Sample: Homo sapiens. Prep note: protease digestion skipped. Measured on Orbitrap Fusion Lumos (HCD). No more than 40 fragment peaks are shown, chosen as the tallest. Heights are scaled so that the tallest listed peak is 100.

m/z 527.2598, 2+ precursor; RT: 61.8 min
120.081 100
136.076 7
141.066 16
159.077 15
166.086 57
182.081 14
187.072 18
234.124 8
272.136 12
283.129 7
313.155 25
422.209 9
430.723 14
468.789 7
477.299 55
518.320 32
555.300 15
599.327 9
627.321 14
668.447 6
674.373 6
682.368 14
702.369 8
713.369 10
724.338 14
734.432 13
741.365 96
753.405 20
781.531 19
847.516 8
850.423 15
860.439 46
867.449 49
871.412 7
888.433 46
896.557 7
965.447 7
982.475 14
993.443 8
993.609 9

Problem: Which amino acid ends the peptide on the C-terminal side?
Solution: Phenylalanine (F).

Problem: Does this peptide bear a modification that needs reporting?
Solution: No, none to report.

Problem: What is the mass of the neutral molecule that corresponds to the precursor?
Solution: The calculation (m/z − 1.00728) × 2 returns 1052.505 Da.

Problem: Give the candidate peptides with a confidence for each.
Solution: ADNARVNFF (99%)

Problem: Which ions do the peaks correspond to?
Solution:
* 166.086 = y1
* 313.155 = y2
* 682.368 = y5
* 753.405 = y6
* 867.449 = y7
* 982.475 = y8
* 187.072 = b2
* 627.321 = b6
* 741.365 = b7
* 888.433 = b8
* 850.423 = y7-NH3
* 965.447 = y8-NH3
* 724.338 = b7-NH3
* 871.412 = b8-NH3
* 159.077 = a2
* 599.327 = a6
* 713.369 = a7
* 860.439 = a8
* 120.081 = imm F

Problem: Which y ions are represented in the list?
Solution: y1, y2, y5, y6, y7 and y8.

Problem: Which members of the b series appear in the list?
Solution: b2, b6, b7 and b8.

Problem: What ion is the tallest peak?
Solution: m/z 120.081 is identified as imm F, representing the immonium ion of phenylalanine.